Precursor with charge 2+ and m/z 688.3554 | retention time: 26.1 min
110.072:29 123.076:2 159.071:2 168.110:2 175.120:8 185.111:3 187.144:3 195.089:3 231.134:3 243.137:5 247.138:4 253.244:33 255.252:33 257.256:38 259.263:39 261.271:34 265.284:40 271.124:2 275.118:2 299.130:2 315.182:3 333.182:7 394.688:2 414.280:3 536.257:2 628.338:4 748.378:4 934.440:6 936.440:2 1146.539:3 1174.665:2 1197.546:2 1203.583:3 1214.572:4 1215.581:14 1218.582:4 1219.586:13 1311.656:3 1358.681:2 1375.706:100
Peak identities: y(1) = 175.120, y(6) = 748.378, y(8) = 934.440, b(3) = 628.338, b(4) 2+ = 394.688, a(1) = 414.280, prec = 1375.706, imm. H = 110.072
Candidate: [+304.2071]-HGEC[+57.0215]AQTIR, high
Modifications: a TMTpro tag on the N-terminus and carbamidomethylation on C4; Monoisotopic mass: 1374.6999 Da; Error: -2.6 ppm; Backbone bonds with an ion: 4 of 8; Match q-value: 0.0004; Protein match: Phospholipase A-2-activating protein (Plaa, G3HH63); Position in protein: 260-268; Observed mass: 1374.696 Da; Stretches of unproven order: G2-E3, A5-I8

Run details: The material is from Cricetulus griseus. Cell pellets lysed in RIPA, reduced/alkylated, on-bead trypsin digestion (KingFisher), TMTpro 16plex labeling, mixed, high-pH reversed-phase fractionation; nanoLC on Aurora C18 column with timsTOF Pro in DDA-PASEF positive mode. Experimental condition: run type: fraction series; strain: CHO-K1 GS; material: cells; extract: tryptic peptides, high pH reversed-phase fraction; fraction: fraction 1. Enzyme: trypsin. The instrument in this experiment was timsTOF Pro.